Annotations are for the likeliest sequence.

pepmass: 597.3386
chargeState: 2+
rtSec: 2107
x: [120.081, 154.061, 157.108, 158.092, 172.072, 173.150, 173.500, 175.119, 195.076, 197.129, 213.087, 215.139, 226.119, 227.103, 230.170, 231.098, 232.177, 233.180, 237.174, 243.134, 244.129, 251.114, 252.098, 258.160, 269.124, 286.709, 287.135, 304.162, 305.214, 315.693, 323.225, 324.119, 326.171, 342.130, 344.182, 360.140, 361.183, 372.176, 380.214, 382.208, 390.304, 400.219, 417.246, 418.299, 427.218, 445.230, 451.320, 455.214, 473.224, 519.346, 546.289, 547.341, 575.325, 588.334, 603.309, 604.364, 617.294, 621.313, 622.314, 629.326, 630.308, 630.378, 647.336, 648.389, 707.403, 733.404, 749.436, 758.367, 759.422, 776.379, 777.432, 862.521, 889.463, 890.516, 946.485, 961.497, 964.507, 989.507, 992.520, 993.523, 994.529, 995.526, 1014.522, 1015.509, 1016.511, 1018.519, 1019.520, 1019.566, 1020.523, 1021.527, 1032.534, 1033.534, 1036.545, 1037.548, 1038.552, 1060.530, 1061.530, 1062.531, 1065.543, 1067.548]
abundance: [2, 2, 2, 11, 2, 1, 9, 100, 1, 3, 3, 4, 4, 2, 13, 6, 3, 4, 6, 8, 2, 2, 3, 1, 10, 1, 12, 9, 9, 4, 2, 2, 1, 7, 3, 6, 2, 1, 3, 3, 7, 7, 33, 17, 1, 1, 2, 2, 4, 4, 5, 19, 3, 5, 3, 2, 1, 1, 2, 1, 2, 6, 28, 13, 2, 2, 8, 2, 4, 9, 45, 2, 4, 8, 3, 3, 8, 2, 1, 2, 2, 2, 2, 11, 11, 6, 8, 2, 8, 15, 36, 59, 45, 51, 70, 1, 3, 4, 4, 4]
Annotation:
175.119 y1
304.162 y2
417.246 y3
546.289 y4
647.336 y5
776.379 y6
418.299 b1
547.341 b2
648.389 b3
777.432 b4
890.516 b5
1019.566 b6
157.108 y1-H2O
158.092 y1-NH3
287.135 y2-NH3
400.219 y3-NH3
629.326 y5-H2O
630.308 y5-NH3
758.367 y6-H2O
630.378 b3-H2O
759.422 b4-H2O
390.304 a1
519.346 a2
749.436 a4
862.521 a5
588.334 prec-H2O²⁺
326.171 internal TEI-H2O
342.130 internal ETE-H2O
344.182 internal TEI
360.140 internal ETE
372.176 internal EIE
473.224 internal ETEI
305.214 tag ion
Plausible peptides:
#1 (tmtpro)-LETEIER: very strong, 99%
Modified residues: a TMTpro tag on the N-terminus | Chemical formula: C45[13C]7H89N11[15N]2O18 | Calculated monoisotopic mass: 1192.6624 Da | Precursor mass error: +0.2 ppm | Backbone bonds with an ion: 6 of 6 | From protein: Tetratricopeptide repeat protein 7B (Ttc7b, A0A8I6A7F1) | Location: 10-16 | Organism: Rattus norvegicus | Neutral mass: 1192.663 Da

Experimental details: The analysed material came from Rattus norvegicus. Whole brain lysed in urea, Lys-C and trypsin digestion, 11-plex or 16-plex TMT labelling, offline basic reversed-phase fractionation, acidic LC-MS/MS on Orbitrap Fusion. Sample conditions: material: whole brain. Proteins were cut into peptides with trypsin. Instrument = Orbitrap Fusion; fragmentation = HCD.